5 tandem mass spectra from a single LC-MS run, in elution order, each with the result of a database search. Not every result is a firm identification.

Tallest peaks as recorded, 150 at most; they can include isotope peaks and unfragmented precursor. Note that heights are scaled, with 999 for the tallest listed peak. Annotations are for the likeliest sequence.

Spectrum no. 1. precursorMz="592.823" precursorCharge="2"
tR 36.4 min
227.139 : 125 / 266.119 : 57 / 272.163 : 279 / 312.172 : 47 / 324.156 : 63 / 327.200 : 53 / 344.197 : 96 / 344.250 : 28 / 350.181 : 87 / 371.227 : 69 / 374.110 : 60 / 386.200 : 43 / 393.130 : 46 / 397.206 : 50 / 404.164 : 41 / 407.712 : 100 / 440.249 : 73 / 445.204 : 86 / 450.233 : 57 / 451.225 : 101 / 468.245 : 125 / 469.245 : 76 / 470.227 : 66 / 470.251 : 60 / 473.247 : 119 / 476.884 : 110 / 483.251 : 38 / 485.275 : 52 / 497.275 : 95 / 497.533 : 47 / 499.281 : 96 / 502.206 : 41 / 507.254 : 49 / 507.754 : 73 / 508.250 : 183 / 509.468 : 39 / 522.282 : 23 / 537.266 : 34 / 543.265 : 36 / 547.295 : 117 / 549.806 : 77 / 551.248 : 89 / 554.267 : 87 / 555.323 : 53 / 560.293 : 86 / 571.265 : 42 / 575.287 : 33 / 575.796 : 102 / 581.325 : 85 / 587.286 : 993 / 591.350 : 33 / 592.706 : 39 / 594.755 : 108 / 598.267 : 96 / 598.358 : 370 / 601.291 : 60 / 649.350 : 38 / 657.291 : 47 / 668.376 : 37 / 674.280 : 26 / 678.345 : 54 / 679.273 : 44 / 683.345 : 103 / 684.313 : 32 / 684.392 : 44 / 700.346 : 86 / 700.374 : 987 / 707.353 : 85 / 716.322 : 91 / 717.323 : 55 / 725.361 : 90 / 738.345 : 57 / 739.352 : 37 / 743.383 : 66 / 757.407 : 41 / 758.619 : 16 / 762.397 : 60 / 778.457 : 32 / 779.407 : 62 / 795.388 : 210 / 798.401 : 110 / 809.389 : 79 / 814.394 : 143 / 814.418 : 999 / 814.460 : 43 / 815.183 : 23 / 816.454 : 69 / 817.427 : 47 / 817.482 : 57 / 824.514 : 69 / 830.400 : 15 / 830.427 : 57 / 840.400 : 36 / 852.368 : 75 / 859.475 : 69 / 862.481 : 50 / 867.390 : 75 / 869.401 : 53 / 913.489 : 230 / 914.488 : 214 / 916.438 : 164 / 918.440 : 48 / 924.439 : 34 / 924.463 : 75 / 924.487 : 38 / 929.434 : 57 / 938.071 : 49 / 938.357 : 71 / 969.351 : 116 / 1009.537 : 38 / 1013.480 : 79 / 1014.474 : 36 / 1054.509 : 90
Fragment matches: 312.172 y2, 700.374 y6, 814.418 y7, 407.712 y7++, 451.225 y8++, 371.227 b4, 485.275 b5, 683.345 y6-NH3, 468.245 b5-NH3, 469.245 b5-NH3 isotope
Leading candidate: AVISNSLTSHR (0.70); else AVISNLSTSHR (0.15); else something unlisted (0.15)
These differ by one swap of neighbours.
Measured neutral mass: 1183.631 Da

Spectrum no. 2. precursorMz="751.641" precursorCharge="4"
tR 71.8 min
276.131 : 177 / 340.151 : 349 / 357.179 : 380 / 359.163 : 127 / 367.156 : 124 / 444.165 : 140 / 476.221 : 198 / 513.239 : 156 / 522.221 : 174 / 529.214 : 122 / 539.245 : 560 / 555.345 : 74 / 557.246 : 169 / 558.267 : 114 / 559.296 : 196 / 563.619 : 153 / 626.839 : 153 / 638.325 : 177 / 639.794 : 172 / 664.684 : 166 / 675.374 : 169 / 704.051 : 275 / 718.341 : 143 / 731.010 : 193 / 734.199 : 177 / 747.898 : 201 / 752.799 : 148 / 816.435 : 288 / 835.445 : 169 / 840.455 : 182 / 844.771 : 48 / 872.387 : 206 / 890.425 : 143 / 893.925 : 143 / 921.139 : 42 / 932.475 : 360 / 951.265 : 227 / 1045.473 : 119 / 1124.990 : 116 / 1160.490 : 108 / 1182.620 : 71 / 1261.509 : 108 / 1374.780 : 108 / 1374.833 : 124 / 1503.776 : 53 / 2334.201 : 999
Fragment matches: 718.341 y6, 932.475 y8, 1182.620 y10, 2334.201 y22, 816.435 y23+++, 921.139 y26+++, 557.246 b5, 340.151 b3-H2O, 539.245 b5-H2O
Leading candidate: EIDQALPGASVERVGEGIHLTLNENSVR (0.60); else something unlisted (0.40)
Measured neutral mass: 3002.535 Da

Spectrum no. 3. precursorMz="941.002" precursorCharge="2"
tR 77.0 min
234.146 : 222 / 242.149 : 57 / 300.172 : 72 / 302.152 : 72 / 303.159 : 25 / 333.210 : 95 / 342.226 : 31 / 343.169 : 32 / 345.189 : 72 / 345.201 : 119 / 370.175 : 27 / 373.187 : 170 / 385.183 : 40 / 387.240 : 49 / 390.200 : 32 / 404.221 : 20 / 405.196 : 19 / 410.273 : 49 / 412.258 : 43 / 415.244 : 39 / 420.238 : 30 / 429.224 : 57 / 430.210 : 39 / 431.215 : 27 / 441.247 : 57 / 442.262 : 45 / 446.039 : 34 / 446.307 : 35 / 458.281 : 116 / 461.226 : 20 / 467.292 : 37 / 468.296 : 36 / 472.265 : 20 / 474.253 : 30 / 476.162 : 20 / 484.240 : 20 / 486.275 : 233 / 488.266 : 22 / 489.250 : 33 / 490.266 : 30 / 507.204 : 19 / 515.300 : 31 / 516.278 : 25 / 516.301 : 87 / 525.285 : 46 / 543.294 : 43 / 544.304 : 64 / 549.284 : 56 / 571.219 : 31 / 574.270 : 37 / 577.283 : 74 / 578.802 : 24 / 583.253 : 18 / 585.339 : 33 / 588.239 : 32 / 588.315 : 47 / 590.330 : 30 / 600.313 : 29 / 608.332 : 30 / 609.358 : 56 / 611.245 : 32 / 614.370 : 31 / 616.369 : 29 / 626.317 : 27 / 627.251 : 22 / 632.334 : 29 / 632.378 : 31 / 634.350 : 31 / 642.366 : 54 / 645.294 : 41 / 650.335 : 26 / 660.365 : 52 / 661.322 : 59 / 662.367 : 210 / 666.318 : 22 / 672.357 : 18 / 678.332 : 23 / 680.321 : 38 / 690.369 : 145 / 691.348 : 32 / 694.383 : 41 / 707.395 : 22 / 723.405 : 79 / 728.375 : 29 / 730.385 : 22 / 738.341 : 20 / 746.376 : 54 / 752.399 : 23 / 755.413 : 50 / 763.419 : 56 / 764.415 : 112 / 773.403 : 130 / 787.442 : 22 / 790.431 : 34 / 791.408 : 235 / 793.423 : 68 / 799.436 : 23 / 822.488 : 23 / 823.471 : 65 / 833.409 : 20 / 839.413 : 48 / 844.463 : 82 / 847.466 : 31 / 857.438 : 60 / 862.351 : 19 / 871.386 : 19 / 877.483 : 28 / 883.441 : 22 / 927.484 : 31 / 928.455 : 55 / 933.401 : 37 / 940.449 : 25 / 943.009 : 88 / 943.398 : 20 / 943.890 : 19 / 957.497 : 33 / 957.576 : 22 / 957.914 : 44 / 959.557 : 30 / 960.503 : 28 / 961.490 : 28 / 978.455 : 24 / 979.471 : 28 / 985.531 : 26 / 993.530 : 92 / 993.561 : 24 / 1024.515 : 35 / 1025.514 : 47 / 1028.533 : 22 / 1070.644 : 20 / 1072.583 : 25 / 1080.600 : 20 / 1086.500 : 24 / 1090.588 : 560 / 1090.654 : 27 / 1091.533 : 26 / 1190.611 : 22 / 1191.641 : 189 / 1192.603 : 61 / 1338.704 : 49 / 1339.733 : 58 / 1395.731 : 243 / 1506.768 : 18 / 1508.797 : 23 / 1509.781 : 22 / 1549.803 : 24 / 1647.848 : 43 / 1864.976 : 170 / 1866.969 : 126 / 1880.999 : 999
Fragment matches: 234.146 y2, 333.210 y3, 609.358 y5, 723.405 y6, 993.530 y9, 1090.588 y10, 1191.641 y11, 1338.704 y12, 1395.731 y13, 1508.797 y14, 790.431 y15++, 302.152 b3, 373.187 b4, 486.275 b5, 543.294 b6, 690.369 b7, 791.408 b8, 1647.848 b16, 488.266 y9-H2O++, 1072.583 y10-H2O, 525.285 b6-H2O, 672.357 b7-H2O, 773.403 b8-H2O, 927.484 b10-H2O, 458.281 a5, 515.300 a6, 662.367 a7, 763.419 a8, 1880.999 p, 242.149 internal-GLA, 385.183 internal-GNVN, 490.266 internal-VNYI, 645.294 internal-PGNVNY
Leading candidate: MGLALGFTPGNVNYIVSK (0.99)
From protein: Tellurite resistance protein TerB (SAMN05444388_11152, A0A1M5TAX4) | Measured neutral mass: 1879.989 Da

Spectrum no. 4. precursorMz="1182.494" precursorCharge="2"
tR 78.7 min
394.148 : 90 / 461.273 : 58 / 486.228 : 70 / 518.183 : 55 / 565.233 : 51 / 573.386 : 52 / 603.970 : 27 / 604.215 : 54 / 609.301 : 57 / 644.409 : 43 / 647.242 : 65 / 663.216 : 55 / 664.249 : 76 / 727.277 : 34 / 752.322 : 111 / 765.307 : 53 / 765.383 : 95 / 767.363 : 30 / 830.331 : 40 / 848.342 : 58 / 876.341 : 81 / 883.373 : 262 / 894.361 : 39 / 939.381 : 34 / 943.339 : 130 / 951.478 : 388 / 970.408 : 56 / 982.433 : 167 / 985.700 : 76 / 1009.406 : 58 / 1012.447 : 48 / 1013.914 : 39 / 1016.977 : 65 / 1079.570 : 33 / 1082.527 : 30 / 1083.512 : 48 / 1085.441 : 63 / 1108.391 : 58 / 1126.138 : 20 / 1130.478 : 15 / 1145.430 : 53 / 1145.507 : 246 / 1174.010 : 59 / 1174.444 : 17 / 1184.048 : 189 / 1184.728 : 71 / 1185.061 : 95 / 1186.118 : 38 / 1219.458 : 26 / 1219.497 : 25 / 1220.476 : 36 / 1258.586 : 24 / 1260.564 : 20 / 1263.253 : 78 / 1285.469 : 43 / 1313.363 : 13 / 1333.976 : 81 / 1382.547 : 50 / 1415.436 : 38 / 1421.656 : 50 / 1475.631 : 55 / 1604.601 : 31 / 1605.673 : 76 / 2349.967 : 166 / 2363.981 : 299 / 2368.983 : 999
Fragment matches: 752.322 y6, 883.373 y7, 982.433 y8, 1145.507 y9, 1258.586 y10, 1421.656 y11, 943.339 b8, 1219.497 b10, 1382.547 b11, 1130.478 y18-NH3++, 663.216 b6-H2O, 2363.981 p
Leading candidate: SSDFDEFDYIYVMDNSNFR (0.90)
From protein: protein-tyrosine-phosphatase (SAMN05444388_102644, A0A1M5JQ02) | Measured neutral mass: 2362.973 Da

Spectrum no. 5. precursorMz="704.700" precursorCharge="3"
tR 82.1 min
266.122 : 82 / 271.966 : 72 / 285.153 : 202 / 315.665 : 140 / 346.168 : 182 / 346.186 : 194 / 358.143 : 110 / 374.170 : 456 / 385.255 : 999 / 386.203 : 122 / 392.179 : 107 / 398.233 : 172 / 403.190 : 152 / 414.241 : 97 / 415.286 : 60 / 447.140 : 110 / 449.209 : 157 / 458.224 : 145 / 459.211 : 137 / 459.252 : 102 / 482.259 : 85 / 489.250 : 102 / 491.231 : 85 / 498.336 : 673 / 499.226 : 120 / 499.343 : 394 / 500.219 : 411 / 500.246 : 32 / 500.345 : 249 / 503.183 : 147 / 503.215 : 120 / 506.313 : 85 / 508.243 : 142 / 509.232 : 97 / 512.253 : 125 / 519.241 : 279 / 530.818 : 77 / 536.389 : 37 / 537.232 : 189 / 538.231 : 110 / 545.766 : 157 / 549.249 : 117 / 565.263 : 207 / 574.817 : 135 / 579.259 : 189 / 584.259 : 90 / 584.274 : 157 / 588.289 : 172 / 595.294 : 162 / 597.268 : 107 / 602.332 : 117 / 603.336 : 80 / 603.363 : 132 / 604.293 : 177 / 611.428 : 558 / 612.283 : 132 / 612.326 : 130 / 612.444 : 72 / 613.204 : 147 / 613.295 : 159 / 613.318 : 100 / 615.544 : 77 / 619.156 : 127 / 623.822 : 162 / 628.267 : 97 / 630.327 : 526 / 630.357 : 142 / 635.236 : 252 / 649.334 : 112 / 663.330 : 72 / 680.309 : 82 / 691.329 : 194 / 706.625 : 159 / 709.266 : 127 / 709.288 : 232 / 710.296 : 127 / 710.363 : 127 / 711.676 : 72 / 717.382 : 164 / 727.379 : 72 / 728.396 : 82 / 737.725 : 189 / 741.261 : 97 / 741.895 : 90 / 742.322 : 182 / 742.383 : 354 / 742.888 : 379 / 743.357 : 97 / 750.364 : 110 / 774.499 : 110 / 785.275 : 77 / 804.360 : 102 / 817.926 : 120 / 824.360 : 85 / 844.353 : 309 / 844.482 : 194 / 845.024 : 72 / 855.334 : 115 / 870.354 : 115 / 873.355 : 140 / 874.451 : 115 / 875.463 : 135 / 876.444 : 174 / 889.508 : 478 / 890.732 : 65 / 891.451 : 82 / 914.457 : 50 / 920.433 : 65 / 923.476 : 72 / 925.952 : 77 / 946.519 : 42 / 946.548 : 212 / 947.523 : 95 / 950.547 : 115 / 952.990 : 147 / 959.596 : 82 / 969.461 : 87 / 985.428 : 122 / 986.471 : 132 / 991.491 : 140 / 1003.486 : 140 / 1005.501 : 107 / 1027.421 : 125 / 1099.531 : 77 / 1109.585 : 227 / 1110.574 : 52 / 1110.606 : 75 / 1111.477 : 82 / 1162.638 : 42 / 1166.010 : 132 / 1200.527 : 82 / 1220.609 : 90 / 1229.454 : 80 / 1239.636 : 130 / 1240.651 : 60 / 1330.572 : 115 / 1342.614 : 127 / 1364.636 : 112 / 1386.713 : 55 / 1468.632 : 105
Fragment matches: 385.255 y3, 498.336 y4, 611.428 y5, 774.499 y6, 889.508 y7, 946.548 y8, 1109.585 y9, 741.895 y12++, 346.186 b3, 630.327 b6, 727.379 b7, 874.451 b8, 1003.486 b9, 1220.609 y10-H2O, 875.463 y15-NH3++, 499.226 b5-H2O, 500.219 b5-NH3, 612.326 b6-H2O, 613.295 b6-NH3, 710.363 b7-NH3, 986.471 b9-NH3, 602.332 a6, 374.170 internal-PFE, 392.179 internal-DYL, 537.232 internal-PFEY, 499.343 y4 isotope, 500.345 y4 2nd isotope, 538.231 internal-PFEY isotope, 603.336 a6 isotope
Leading candidate: TMLGNIPFEYGDYLIIPR (0.99)
Measured neutral mass: 2111.078 Da

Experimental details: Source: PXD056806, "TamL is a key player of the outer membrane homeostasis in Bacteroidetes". This one is from Flavobacterium johnsoniae. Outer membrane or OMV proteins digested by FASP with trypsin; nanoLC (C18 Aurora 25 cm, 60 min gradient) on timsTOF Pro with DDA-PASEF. The peptides come from proteins digested with trypsin. Note that the instrument was timsTOF Pro.